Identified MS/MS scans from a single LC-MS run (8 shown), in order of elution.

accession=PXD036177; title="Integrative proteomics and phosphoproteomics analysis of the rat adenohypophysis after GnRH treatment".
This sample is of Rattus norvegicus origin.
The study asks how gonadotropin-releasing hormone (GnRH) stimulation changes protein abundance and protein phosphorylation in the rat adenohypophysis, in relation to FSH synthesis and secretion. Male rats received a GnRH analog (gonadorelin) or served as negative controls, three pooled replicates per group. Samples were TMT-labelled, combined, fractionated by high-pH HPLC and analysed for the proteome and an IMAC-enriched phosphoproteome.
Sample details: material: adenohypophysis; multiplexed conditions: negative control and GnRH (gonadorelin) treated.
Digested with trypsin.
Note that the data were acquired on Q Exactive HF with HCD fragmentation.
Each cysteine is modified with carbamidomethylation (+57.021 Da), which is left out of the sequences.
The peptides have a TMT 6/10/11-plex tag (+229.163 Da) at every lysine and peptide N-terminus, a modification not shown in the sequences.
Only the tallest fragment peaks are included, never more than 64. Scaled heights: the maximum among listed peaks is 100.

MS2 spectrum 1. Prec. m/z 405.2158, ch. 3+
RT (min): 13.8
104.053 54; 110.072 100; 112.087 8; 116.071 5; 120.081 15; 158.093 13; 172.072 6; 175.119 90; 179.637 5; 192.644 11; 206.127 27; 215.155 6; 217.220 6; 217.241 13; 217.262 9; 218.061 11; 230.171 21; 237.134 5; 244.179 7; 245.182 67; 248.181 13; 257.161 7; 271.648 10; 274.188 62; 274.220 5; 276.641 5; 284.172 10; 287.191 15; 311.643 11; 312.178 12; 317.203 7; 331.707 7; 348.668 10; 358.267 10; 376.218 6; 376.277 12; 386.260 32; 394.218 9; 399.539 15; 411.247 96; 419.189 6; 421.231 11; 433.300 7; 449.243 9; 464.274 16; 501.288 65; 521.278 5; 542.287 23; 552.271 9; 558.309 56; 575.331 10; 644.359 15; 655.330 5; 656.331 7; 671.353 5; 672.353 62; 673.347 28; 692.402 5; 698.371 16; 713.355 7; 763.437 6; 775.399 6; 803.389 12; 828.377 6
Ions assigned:
mz,ion
175.119,y1 +R
274.188,y2 +V
411.247,y3 +H
206.127,y3(2+)
542.287,y4 +M
271.648,y4(2+)
656.331,y5 +N
713.355,y6 +G
828.377,y7 +D
287.191,b1 +G
386.260,b2 +V
501.288,b3 +D
558.309,b4 +G
672.353,b5 +N
803.389,b6 +M
158.093,y1-NH3
257.161,y2-NH3
394.218,y3-NH3
348.668,y6-NH3(2+)
655.330,b5-NH3
358.267,a2
644.359,a5
775.399,a6
399.539,prec-NH3(3+)
172.072,internal-GN
237.134,internal-HV
104.053,M immonium
110.072,H immonium
112.087,R-NH3 immonium
230.171,intact tag
Suggested sequence: GVDGNMHVR, high, 99%
Precursor error: +1.6 ppm | Measured neutral mass: 1212.626 Da

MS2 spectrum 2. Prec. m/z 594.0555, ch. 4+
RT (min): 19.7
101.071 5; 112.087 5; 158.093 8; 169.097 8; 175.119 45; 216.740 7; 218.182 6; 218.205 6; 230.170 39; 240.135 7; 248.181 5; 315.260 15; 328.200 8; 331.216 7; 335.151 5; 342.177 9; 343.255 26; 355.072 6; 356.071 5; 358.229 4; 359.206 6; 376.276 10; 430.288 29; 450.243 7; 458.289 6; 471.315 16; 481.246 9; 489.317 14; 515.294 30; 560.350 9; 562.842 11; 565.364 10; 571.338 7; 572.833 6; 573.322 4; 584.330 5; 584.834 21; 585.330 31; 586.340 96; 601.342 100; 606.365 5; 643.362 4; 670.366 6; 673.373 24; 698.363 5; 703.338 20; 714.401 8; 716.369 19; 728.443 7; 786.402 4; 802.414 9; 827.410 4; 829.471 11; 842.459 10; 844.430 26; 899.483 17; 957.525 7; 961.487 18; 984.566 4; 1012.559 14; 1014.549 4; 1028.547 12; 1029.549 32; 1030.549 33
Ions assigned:
mz,ion
175.119,y1 +R
961.487,y9
481.246,y9(2+)
786.402,y16(2+)
358.229,b1 +Q
703.338,b4 +CGQ
802.414,b5 +V
158.093,y1-NH3
101.071,Q immonium
112.087,R-NH3 immonium
230.170,intact tag
Suggested sequence: QCGQVPAAATAQPPTAHGPER, fairly high, 90%
Precursor error: +3.0 ppm | Measured neutral mass: 2372.193 Da

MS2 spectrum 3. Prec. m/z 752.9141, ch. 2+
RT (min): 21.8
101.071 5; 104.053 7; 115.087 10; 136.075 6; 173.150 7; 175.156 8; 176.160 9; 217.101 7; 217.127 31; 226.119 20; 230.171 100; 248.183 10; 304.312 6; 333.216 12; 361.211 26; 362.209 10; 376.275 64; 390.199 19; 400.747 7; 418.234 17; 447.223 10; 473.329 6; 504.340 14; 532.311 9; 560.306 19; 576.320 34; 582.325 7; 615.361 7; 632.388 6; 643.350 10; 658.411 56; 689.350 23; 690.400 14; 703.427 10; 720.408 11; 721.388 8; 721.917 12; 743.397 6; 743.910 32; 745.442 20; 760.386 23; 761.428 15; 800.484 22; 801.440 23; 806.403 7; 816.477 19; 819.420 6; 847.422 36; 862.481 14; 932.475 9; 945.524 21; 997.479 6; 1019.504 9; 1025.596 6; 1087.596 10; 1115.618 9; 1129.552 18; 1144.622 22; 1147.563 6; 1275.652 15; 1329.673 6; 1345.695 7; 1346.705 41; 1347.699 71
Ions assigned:
mz,ion
376.275,y1 +K
504.340,y2 +Q
658.411,y4 +PG
745.442,y5 +S
816.477,y6 +A
945.524,y7 +E
1115.618,y9 +GI
390.199,b1 +C
447.223,b2 +G
560.306,b3 +I
689.350,b4 +E
760.386,b5 +A
847.422,b6 +S
1129.552,b9 +PGQ
362.209,a1
532.311,a3
819.420,a6
743.910,prec-H2O(2+)
101.071,Q immonium
230.171,intact tag
Suggested sequence: CGIEASPGQK, high, 99%
Precursor error: +1.0 ppm | Measured neutral mass: 1503.814 Da

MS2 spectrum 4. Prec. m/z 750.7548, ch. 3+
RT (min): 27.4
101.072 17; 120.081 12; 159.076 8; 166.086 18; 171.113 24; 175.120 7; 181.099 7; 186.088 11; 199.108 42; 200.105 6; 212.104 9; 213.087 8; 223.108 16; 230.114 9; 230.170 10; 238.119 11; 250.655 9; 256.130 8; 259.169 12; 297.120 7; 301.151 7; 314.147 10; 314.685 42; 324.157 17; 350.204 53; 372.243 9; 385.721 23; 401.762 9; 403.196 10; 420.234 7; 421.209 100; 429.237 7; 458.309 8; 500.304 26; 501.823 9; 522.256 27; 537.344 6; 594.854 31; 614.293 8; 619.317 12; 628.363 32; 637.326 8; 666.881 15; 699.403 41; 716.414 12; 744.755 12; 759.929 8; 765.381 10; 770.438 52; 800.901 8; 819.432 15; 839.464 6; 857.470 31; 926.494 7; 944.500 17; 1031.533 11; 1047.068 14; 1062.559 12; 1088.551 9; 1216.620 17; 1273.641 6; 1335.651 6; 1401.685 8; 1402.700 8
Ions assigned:
mz,ion
175.120,y1 +R
619.317,y6
819.432,y8 +SL
1062.559,y11 +SGV
1335.651,y14 +SAD
401.762,b3(2+) +KSQ
458.309,b4(2+) +I
501.823,b5(2+) +S
537.344,b6(2+) +A
594.854,b7(2+) +D
666.881,b9(2+) +SG
716.414,b10(2+) +V
759.929,b11(2+) +S
301.151,y6-H2O(2+)
744.755,prec-H2O(3+)
101.072,Q immonium
230.170,intact tag
Suggested sequence: KSQISADSGVSLASASQR, high, 99%
Precursor error: +2.0 ppm | Measured neutral mass: 2249.243 Da
Probably co-isolated: AAQQAASSSGQGQQAQTPTGF, 3+, precursor 750.71. Ions: y1 166.086, y2 223.108, y3 324.157, b2 372.243, y4 421.209, b3 500.304, y5 522.256, b4 628.363, b5 699.403, b6 770.438, b7 857.470, b8 944.500, b9 1031.533, b10 1088.551, b11 1216.620, b12 1273.641, b13 1401.685

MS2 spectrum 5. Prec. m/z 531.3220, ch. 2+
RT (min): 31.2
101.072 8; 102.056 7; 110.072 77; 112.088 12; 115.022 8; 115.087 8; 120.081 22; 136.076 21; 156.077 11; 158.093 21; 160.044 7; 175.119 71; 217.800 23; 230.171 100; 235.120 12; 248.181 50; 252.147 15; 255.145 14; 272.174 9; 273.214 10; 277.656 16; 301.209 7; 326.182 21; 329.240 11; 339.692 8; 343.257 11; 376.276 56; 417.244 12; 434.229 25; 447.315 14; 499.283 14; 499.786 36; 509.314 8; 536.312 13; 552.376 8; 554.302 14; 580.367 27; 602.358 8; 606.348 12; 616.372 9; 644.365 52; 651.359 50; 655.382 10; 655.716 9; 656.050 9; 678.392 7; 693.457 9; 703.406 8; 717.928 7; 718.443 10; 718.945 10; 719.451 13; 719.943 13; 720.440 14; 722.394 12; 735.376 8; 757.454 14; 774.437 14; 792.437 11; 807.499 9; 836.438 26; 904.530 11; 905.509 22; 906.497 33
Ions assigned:
mz,ion
175.119,y1 +R
301.209,b1 +A
602.358,b4 +AMV
703.406,b5 +T
774.437,b6 +A
158.093,y1-NH3
273.214,a1
112.088,R-NH3 immonium
230.171,intact tag
Suggested sequence: AAMVTALR, fairly high, 90%
Precursor error: +2.7 ppm | Measured neutral mass: 1060.629 Da

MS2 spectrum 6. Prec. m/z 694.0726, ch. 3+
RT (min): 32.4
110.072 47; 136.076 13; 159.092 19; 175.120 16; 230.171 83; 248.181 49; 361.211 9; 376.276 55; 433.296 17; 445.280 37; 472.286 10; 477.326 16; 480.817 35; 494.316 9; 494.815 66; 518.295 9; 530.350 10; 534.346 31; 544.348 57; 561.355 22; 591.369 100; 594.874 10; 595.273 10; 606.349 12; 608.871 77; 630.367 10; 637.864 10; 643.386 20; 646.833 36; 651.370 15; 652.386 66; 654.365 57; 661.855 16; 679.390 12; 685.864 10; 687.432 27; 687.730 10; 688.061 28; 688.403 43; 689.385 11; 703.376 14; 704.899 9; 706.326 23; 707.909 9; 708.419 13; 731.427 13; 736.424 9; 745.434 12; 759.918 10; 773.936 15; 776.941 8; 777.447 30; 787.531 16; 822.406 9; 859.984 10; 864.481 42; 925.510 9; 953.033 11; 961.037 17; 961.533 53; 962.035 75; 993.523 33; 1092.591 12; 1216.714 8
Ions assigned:
mz,ion
376.276,y1 +K
477.326,y2 +T
534.346,y3 +G
591.369,y4 +G
777.447,y5 +W
864.481,y6 +S
993.523,y7 +E
1092.591,y8 +V
445.280,b4(2+)
494.815,b5(2+) +V
544.348,b6(2+) +V
608.871,b7(2+) +E
652.386,b8(2+) +S
773.936,b10(2+) +WG
643.386,b8-H2O(2+)
736.424,b9-H2O(2+)
688.403,prec-NH3(3+)
159.092,W immonium
230.171,intact tag
Suggested sequence: KSTNVVESWGGTK, high, 99%
Precursor error: +1.3 ppm | Measured neutral mass: 2079.196 Da

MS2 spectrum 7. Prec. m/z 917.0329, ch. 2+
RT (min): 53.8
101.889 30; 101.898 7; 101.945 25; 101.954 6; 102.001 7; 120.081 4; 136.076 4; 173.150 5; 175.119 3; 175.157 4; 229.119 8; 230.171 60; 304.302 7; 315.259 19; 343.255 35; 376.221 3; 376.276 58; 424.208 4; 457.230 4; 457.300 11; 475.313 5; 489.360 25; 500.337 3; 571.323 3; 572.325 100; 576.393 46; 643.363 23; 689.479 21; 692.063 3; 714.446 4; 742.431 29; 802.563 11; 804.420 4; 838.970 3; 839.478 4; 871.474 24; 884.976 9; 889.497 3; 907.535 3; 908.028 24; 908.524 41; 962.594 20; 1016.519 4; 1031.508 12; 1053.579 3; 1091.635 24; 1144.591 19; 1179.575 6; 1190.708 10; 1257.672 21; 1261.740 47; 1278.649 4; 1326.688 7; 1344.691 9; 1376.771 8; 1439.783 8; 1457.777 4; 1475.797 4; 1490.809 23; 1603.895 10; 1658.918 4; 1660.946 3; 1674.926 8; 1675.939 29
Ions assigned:
mz,ion
376.276,y1 +K
489.360,y2 +L
576.393,y3 +S
689.479,y4 +L
802.563,y5 +L
962.594,y6 +C
1091.635,y7 +E
1190.708,y8 +V
1261.740,y9 +A
1376.771,y10 +D
1490.809,y11 +N
343.255,b1 +I
457.300,b2 +N
572.325,b3 +D
643.363,b4 +A
742.431,b5 +V
871.474,b6 +E
1031.508,b7 +C
1144.591,b8 +L
1257.672,b9 +L
1457.777,b11 +SL
1326.688,b10-H2O
1439.783,b11-H2O
315.259,a1
908.028,prec-H2O(2+)
908.524,prec-NH3(2+)
229.119,internal-VE
230.171,intact tag
Suggested sequence: INDAVECLLSLK, high, 99%
Precursor error: +1.6 ppm | Measured neutral mass: 1832.051 Da

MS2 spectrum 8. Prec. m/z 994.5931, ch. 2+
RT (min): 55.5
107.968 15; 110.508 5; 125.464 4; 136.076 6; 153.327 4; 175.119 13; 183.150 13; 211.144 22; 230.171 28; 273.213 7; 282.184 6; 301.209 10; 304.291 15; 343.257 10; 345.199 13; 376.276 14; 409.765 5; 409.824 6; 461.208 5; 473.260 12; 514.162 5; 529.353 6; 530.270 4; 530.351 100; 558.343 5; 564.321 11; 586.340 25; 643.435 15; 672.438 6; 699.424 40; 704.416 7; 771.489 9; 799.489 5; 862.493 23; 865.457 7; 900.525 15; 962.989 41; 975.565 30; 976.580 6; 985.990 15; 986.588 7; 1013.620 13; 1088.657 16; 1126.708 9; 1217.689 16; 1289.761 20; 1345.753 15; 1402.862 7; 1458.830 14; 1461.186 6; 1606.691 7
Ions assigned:
mz,ion
376.276,y1 +K
530.351,y3 +PG
643.435,y4 +L
771.489,y5 +Q
900.525,y6 +E
1013.620,y7 +L
1126.708,y8 +L
1289.761,y9 +Y
1402.862,y10 +I
345.199,b1 +D
473.260,b2 +Q
586.340,b3 +L
699.424,b4 +I
862.493,b5 +Y
975.565,b6 +L
1088.657,b7 +L
1217.689,b8 +E
1345.753,b9 +Q
1458.830,b10 +L
558.343,a3
183.150,internal-LP-CO
211.144,internal-LP
136.076,Y immonium
230.171,intact tag
Suggested sequence: DQLIYLLEQLPGK, high, 99%
Precursor error: -2.2 ppm | Measured neutral mass: 1987.172 Da